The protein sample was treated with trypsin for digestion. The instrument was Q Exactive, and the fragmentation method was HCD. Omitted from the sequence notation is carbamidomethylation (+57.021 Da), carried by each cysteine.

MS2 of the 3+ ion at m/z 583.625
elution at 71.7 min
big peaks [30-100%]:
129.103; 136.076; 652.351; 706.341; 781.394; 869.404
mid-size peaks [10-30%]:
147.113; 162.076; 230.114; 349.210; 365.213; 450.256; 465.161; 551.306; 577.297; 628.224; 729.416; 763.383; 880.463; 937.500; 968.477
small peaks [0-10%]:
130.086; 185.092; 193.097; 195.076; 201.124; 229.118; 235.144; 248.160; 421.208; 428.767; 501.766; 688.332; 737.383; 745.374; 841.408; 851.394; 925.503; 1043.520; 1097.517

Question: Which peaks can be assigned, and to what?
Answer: [(147.113, "y1+"), (248.160, "y2+"), (349.210, "y3+"), (450.256, "y4+"), (551.306, "y5+"), (652.351, "y6+"), (781.394, "y7+"), (880.463, "y8+"), (1043.520, "y9+"), (577.297, "b5+"), (706.341, "b6+"), (869.404, "b7+"), (968.477, "b8+"), (1097.517, "b9+"), (129.103, "y1-H2O+"), (130.086, "y1-NH3+"), (763.383, "y7-H2O+"), (688.332, "b6-H2O+"), (851.394, "b7-H2O+"), (841.408, "a7+"), (201.124, "internal IN(+0.98)-CO"), (229.118, "internal IN(+0.98)"), (465.161, "internal N(+0.98)GYE"), (136.076, "imm(Y)")]

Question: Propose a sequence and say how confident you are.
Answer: KIN(+0.98)GYEYVETTTTTK, 0.95